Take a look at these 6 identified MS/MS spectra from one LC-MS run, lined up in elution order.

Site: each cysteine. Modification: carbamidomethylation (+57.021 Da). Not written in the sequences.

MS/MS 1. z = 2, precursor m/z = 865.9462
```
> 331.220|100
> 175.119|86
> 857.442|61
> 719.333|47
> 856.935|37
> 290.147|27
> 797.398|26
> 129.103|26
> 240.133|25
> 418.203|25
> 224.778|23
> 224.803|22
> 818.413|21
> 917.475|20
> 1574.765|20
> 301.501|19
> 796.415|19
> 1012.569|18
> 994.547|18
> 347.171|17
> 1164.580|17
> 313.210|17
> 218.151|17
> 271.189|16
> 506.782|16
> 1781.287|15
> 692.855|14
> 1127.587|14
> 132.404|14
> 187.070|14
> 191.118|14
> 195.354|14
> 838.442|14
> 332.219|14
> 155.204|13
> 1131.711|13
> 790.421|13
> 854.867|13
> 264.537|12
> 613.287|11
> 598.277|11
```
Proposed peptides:
* FAQKEDVVPAEADRR (high)
Peak identities: y1 (175.119), int(AD) (187.070), a2 (191.118), y2-H2O (313.210), y2 (331.220), b3 (347.171), y9^2 (506.782), y12^2 (692.855), b6 (719.333), y7-H2O (796.415), y7-NH3 (797.398), b7 (818.413), p-H2O^2 (856.935), p-NH3^2 (857.442), b8 (917.475), y9-H2O (994.547), y9 (1012.569), y10 (1127.587)

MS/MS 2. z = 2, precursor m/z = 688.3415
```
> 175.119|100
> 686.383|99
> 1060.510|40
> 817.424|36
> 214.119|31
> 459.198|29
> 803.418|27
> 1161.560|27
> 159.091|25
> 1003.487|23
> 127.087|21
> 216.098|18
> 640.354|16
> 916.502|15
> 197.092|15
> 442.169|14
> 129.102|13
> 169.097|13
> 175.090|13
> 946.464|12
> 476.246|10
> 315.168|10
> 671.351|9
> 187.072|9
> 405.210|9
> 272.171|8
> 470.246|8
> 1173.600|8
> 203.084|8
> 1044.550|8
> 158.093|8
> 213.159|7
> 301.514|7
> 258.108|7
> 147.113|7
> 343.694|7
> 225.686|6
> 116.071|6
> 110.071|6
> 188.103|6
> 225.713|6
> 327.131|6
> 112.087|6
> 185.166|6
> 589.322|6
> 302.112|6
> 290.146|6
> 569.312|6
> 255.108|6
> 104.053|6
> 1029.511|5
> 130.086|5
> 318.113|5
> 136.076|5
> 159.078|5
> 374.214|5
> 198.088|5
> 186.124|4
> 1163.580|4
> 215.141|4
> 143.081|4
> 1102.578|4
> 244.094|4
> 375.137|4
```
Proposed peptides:
* AMEGALYAVHSAR (fairly high)
Peak identities: imm M (104.053), imm H (110.071), imm R-NH3 (112.087), imm Y (136.076), y1-NH3 (158.093), a2 (175.090), y1 (175.119), b2 (203.084), int(EGA) (258.108), int(MEG) (318.113), b5-H2O (442.169), y4 (470.246), y5 (569.312), y6 (640.354), y7 (803.418), y8 (916.502), y10 (1044.550), y11 (1173.600)
Probably mixed in: VNTGGEMPLATER (2+), giving b2 (214.119), b3 (315.168), y3 (405.210), y4 (476.246), y6 (686.383), y7 (817.424), y8 (946.464), y9 (1003.487), y10 (1060.510), y11 (1161.560)

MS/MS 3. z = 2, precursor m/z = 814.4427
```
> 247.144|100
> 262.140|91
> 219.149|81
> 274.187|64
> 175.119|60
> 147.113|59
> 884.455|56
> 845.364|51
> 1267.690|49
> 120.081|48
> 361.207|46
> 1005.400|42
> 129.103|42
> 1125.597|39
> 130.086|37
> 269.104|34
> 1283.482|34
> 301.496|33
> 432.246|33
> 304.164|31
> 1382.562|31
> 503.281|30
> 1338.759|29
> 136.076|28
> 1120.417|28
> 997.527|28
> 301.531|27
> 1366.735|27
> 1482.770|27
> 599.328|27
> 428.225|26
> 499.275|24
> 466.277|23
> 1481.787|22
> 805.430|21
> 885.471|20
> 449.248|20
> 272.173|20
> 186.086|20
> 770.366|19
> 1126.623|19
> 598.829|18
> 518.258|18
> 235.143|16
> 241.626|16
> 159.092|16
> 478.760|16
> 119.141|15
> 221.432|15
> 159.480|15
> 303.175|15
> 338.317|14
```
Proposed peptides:
* ARAEGLTGQLQAAVDK (high)
Peak identities: y1-H2O (129.103), y1-NH3 (130.086), y1 (147.113), y2 (262.140), y3 (361.207), b4 (428.225), y4 (432.246), b10^2 (499.275), y5 (503.281), b12^2 (598.829), p-H2O^2 (805.430), b9 (884.455), b10 (997.527), b11 (1125.597), y11-NH3 (1126.623), b13 (1267.690), b14 (1366.735), b15 (1481.787)

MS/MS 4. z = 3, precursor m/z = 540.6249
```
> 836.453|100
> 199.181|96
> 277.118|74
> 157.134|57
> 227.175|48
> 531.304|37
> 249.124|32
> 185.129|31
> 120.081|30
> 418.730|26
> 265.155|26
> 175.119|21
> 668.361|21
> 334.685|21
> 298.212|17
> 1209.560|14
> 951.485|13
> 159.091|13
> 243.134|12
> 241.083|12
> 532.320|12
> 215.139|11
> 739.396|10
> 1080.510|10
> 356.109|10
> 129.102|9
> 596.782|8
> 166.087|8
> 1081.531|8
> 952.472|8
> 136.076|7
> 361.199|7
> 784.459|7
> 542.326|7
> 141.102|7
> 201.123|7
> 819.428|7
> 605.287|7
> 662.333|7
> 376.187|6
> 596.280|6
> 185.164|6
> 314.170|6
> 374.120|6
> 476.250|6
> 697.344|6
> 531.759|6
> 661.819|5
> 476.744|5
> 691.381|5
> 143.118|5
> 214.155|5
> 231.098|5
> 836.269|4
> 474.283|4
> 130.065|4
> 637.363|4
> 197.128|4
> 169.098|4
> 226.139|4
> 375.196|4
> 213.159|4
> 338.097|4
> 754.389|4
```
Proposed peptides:
* LLAIEEDPAHGLWR (high)
Peak identities: int(PA-CO) (141.102), int(LA-CO) (157.134), imm W (159.091), int(PA) (169.098), y1 (175.119), int(LA) (185.129), a2 (199.181), int(IE-CO) (215.139), b2 (227.175), int(IE) (243.134), b3 (298.212), int(AIE) (314.170), y5^2 (334.685), int(EED-H2O) (356.109), y2 (361.199), int(EED) (374.120), y7^2 (418.730), y3 (474.283), y8^2 (476.250), y4 (531.304), y9-H2O^2 (531.759), y10-H2O^2 (596.280), y10-H2O^2 iso1 (596.782), y10^2 (605.287), y11^2 (661.819), y5 (668.361), y12^2 (697.344), y6 (739.396), y7-NH3 (819.428), y7 (836.453), y8 (951.485), y9 (1080.510), y10 (1209.560)

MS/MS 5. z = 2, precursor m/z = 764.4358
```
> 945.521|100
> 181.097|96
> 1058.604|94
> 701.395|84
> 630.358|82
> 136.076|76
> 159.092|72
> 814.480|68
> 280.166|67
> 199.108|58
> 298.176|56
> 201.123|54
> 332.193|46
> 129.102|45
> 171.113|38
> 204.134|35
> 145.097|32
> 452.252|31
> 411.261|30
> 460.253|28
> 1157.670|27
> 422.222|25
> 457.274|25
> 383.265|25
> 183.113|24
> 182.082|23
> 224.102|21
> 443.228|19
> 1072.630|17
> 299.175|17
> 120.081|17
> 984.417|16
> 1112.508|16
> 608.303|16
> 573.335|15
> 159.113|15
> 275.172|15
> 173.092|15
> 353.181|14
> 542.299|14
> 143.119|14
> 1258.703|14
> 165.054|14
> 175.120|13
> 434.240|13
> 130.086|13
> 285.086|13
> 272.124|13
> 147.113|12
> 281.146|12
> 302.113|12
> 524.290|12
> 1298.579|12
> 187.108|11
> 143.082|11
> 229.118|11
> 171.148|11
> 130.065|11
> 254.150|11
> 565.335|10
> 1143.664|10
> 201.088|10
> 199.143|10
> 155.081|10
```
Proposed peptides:
* TAPTVIMLAGLQGAGK (high)
Peak identities: y1-H2O (129.102), y1-NH3 (130.086), int(GL-CO) (143.119), a2 (145.097), y1 (147.113), b2-H2O (155.081), int(GL) (171.113), b2 (173.092), int(PT-H2O) (181.097), int(TV-H2O) (183.113), y2-NH3 (187.108), int(PT) (199.108), int(TV) (201.123), y2 (204.134), y3 (275.172), int(PTV-H2O) (280.166), int(PTV) (298.176), y4 (332.193), b4-H2O (353.181), int(PTVI) (411.261), y5-NH3 (443.228), b5-H2O (452.252), y5 (460.253), int(PTVIM) (542.299), b6-H2O (565.335), y6 (573.335), y7 (630.358), y8 (701.395), y9 (814.480), y10 (945.521), y11 (1058.604), y12 (1157.670)

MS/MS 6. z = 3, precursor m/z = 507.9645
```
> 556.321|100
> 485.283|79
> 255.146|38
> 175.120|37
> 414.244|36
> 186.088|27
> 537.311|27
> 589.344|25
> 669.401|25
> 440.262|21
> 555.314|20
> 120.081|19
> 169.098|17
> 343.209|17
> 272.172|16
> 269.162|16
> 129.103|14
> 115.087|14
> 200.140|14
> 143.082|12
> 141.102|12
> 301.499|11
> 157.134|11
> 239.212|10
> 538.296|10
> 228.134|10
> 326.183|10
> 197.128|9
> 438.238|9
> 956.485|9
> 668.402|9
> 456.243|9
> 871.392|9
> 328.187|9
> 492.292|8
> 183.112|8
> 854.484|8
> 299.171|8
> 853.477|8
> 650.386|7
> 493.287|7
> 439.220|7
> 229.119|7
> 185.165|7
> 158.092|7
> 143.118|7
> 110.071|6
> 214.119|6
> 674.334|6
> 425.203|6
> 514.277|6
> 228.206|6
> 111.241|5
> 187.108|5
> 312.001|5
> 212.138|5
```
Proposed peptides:
* QVIDVLGQIAAAAPR (high)
Peak identities: int(AA-CO) (115.087), int(AP-CO) (141.102), int(AA) (143.082), y1-NH3 (158.092), int(AP) (169.098), y1 (175.120), int(GQ) (186.088), a2 (200.140), int(AAA) (214.119), b2 (228.134), int(ID) (229.119), y2-NH3 (255.146), y2 (272.172), int(LGQ) (299.171), y3-NH3 (326.183), int(VID) (328.187), y3 (343.209), y4 (414.244), b4-H2O (438.238), b4-NH3 (439.220), b4 (456.243), y5 (485.283), b5 (555.314), y6 (556.321), b6-H2O (650.386), b6 (668.402), y7 (669.401), b8 (853.477), y9 (854.484)

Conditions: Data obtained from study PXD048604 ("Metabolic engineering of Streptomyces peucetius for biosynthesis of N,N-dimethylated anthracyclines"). The biological material was derived from Streptomyces peucetius subsp. caesius. Protease for the digest: trypsin. The measurements used Q Exactive HF as the mass spectrometer and HCD for fragmentation.